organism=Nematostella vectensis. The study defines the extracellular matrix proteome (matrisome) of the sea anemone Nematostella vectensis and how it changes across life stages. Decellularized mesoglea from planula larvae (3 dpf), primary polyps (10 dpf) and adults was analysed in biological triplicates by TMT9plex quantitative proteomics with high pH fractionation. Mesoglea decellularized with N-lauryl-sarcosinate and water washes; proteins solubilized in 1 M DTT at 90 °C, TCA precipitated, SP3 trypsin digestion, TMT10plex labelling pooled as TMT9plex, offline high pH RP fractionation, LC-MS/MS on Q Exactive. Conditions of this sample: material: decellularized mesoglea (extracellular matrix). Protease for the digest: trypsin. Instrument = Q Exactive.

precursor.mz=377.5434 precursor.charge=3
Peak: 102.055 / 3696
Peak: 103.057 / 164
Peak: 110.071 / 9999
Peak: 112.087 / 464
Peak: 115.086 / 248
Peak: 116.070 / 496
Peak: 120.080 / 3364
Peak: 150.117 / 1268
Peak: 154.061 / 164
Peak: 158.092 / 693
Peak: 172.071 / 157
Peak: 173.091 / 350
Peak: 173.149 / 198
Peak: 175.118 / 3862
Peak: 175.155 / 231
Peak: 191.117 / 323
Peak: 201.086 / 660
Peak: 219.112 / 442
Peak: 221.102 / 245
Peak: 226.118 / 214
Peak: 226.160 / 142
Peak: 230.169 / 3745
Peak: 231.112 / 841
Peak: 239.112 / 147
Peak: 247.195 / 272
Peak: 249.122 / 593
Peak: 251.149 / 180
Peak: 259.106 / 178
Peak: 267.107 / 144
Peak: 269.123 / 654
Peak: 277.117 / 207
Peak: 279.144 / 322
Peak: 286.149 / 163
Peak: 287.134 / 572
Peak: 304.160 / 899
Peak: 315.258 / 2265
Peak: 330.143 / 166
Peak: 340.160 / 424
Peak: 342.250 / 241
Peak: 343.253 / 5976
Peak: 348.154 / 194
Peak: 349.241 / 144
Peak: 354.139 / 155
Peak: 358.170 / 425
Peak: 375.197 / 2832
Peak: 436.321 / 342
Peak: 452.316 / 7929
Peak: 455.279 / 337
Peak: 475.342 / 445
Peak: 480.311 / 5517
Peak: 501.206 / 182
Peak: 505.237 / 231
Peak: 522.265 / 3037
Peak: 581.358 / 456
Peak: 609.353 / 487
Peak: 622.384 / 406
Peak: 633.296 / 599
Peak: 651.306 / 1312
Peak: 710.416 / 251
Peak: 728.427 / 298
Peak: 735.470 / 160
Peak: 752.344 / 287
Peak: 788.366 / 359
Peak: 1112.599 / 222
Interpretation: [TMT6plex]-LHEFAER, 99%
Mods: a TMT 6/10/11-plex tag on the N-terminus
Calculated mass: 1129.6083 Da
Mass error: +0.1 ppm
Matched intensity: 87%
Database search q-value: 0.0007
Protein: Uncharacterized protein (NEMVEDRAFT_v1g245153, A7SGM0)
Location: 129-135
Measured neutral mass: 1129.608 Da
Residues whose order the peaks leave open: none
Labelled peaks: {"y1 +R": 175.12, "y2 +E": 304.16, "y3 +A": 375.20, "y4 +F": 522.27, "y5 +E": 651.31, "y6 +H": 788.37, "b1 +[TMT6plex]-L": 343.25, "b2 +H": 480.31, "b3 +E": 609.35, "y1-NH3": 158.09, "y2-H2O": 286.15, "y2-NH3": 287.13, "y3-NH3": 358.17, "y4-NH3": 505.24, "y5-H2O": 633.30, "a1": 315.26, "a2": 452.32, "a3": 581.36, "int AE-CO": 173.09, "int FA-CO": 191.12, "int AE": 201.09, "int FA": 219.11, "int HE-CO": 239.11, "int EF-CO": 249.12, "int EF-H2O": 259.11, "int HE": 267.11, "int EF": 277.12, "int EFA-H2O": 330.14, "int EFA": 348.15, "immonium E": 102.06, "immonium H": 110.07, "immonium R-NH3": 112.09, "immonium F": 120.08, "intact tag": 230.17, "immonium E isotope": 103.06}